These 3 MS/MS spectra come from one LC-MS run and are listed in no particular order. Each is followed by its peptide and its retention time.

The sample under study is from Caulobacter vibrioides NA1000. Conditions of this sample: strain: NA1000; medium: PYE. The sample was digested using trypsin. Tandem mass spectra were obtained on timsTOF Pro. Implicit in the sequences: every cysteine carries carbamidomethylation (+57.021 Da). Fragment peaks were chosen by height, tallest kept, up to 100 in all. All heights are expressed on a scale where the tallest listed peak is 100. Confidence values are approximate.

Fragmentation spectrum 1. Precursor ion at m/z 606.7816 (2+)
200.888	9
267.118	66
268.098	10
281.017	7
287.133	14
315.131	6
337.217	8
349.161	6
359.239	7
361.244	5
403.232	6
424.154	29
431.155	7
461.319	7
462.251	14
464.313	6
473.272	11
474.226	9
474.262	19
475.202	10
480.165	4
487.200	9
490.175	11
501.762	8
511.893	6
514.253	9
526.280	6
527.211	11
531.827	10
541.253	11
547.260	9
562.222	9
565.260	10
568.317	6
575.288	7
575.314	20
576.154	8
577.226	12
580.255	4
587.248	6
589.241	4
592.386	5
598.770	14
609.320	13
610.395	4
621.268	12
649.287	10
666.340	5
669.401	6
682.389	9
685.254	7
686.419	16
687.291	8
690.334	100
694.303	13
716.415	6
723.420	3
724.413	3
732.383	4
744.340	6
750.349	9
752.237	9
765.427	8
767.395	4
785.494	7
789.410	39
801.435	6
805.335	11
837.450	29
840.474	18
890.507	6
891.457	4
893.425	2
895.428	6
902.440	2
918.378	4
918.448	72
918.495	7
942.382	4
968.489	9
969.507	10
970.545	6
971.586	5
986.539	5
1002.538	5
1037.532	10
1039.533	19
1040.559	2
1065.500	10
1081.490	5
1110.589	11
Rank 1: MYEVDTDALR 99%
Peak assignments: a2 267.118, y3 359.239, b3 424.154, y4 474.262, y9^2 541.253, y5 575.314, y6 690.334, y7 789.410, y8 918.448
Recorded at 30.2 min

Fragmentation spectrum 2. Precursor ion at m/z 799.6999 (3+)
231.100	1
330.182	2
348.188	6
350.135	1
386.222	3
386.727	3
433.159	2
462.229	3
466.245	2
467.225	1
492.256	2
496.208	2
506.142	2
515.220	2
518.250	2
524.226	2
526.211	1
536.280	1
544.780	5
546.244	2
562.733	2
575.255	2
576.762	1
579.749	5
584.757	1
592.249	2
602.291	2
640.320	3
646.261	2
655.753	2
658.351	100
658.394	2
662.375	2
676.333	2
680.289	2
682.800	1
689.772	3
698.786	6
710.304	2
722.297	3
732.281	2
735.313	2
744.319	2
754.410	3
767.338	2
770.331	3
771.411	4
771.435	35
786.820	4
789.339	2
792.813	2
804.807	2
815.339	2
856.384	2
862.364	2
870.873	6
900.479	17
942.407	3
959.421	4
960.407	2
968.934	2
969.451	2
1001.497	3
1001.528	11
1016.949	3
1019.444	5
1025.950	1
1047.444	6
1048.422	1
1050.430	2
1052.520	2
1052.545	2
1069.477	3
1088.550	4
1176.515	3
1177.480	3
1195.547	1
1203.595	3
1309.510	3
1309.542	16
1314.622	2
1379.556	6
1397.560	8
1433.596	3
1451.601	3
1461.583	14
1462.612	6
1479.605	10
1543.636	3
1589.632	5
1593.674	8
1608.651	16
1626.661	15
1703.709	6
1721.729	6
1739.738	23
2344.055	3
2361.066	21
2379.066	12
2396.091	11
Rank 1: STAPHDTSYSFDSTELPVNSNK 99%
Peak assignments: TE internal 231.100, y3-H2O 330.182, y3 348.188, SFD internal 350.135, y7^2 386.222, DSTE internal 433.159, y4 462.229, y9-H2O^2 492.256, b10-H2O^2 515.220, b10^2 524.226, y10^2 544.780, y11^2 602.291, b12-H2O^2 646.261, y6 658.351, b13-H2O^2 689.772, b13^2 698.786, b7 710.304, y7-NH3 754.410, y7 771.435, y8 900.479, b9-H2O 942.407, b18-H2O^2 959.421, b9 960.407, y9 1001.528, b19-NH3^2 1016.949, a10 1019.444, b10 1047.444, y19^2 1069.477, y10 1088.550, b11-H2O 1176.515, y11 1203.595, b12 1309.542, b14-H2O 1479.605, b15-H2O 1608.651, b15 1626.661, b16-H2O 1721.729, b16 1739.738
Recorded at 30.6 min

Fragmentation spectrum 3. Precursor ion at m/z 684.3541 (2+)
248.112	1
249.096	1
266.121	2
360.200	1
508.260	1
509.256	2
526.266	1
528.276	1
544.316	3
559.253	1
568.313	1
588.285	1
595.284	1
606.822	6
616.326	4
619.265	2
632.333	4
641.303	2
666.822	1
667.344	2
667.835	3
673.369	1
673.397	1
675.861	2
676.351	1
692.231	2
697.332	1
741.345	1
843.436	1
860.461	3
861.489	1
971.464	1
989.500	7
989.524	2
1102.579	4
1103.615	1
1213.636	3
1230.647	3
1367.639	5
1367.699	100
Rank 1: HQIESTQAIGQR 99%
Peak assignments: b2-H2O 248.112, b2-NH3 249.096, b2 266.121, y3 360.200, b4 508.260, y5 544.316, b11-H2O^2 588.285, b5 595.284, y11-H2O^2 606.822, y8-NH3 843.436, y8 860.461, y9 989.500, y10 1102.579, y11-NH3 1213.636, y11 1230.647, p 1367.699
Recorded at 13.3 min